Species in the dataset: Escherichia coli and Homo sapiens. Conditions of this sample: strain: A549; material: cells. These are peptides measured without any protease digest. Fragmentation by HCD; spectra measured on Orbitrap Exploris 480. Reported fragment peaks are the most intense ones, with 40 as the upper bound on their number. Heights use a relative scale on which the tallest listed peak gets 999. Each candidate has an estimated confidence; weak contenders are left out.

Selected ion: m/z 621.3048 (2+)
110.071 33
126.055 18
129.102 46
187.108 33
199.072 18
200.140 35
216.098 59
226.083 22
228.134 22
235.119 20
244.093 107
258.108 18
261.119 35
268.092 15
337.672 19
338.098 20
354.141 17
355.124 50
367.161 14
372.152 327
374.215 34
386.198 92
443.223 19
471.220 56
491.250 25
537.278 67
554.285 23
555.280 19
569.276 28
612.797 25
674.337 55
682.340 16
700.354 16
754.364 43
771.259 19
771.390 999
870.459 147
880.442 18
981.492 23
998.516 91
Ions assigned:
m/z 374.22: y(3)+
m/z 537.28: y(4)+
m/z 674.34: y(5)+
m/z 337.67: y(5)++
m/z 771.39: y(6)+
m/z 386.20: y(6)++
m/z 870.46: y(7)+
m/z 998.52: y(8)+
m/z 244.09: b(2)+
m/z 372.15: b(3)+
m/z 471.22: b(4)+
m/z 754.36: y(6)-NH3+
m/z 981.49: y(8)-NH3+
m/z 491.25: y(8)-NH3++
m/z 555.28: y(9)-H2O++
m/z 226.08: b(2)-H2O+
m/z 354.14: b(3)-H2O+
m/z 355.12: b(3)-NH3+
m/z 216.10: a(2)+
m/z 443.22: a(4)+
m/z 612.80: precursor-NH3++
m/z 200.14: QV-CO internal
m/z 228.13: QV internal
m/z 235.12: PH internal
m/z 258.11: EQ internal
m/z 554.29: PHYR internal
m/z 682.34: PHYRQ internal
m/z 110.07: Imm-H
Call: NEQVPHYRQA
Match probability: 99%
Chemical formula: C53H80N18O17
Precursor error: +0.1 ppm
Share of listed intensity explained: 90%
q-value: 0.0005
Observed mass: 1240.595 Da
Residues whose order the peaks leave open: N1-E2, R8-A10